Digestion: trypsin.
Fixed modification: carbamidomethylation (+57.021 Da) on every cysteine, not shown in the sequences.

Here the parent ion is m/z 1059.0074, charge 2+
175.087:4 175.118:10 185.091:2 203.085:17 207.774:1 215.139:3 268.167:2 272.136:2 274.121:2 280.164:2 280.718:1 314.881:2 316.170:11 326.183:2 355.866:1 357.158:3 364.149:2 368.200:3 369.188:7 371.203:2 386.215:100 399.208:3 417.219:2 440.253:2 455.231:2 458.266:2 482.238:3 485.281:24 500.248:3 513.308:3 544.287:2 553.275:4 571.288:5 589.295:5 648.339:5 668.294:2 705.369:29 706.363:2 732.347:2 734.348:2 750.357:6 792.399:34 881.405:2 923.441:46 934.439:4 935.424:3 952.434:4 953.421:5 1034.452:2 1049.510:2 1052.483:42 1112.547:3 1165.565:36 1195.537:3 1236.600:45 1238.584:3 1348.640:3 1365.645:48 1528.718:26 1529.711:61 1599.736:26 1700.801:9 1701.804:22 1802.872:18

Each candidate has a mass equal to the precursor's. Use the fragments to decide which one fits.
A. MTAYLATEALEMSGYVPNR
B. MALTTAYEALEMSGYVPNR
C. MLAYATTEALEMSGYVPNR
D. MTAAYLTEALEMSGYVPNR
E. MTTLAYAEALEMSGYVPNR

B: MALTTAYEALEMSGYVPNR.

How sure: firm
Annotated peaks: [(175.118, "y1"), (386.215, "y3"), (485.281, "y4"), (648.339, "y5"), (705.369, "y6"), (792.399, "y7"), (923.441, "y8"), (1052.483, "y9"), (1165.565, "y10"), (1236.600, "y11"), (1365.645, "y12"), (1528.718, "y13"), (1599.736, "y14"), (1700.801, "y15"), (203.085, "b2"), (316.170, "b3"), (417.219, "b4"), (589.295, "b6"), (881.405, "b8"), (952.434, "b9"), (272.136, "y2-NH3"), (369.188, "y3-NH3"), (399.208, "b4-H2O"), (500.248, "b5-H2O"), (571.288, "b6-H2O"), (734.348, "b7-H2O"), (934.439, "b9-H2O"), (175.087, "a2"), (215.139, "int(LT)"), (364.149, "int(AYE)")]